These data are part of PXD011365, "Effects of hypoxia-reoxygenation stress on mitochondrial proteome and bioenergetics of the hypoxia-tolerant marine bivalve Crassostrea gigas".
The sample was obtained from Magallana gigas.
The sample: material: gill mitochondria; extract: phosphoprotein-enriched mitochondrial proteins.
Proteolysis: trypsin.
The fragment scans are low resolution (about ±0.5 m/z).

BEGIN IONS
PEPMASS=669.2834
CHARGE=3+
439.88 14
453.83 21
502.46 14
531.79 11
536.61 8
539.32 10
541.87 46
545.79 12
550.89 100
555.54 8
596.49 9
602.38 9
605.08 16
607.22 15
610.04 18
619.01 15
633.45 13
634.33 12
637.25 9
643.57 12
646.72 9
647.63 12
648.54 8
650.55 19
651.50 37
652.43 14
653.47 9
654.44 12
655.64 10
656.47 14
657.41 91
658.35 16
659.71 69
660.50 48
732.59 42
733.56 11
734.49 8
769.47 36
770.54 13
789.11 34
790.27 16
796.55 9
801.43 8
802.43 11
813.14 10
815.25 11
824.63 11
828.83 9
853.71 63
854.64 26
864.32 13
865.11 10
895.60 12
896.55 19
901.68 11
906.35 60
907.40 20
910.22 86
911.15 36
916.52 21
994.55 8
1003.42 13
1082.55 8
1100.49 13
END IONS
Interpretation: YDSHC[+57.0215]GWPSFTEAYGTK - 0.90
Chemical formula: C90H120N22O29S | Precursor error: -1.4 ppm
Peaks accounted for:
453.83  b7^2
502.46  y9^2 or b8^2
539.32  y5
545.79  b9^2
550.89  y10^2
769.47  y7
770.54  y7 M+1
906.35  b7
907.40  b7 M+1
916.52  y8
1003.42  b8 or y9
1100.49  y10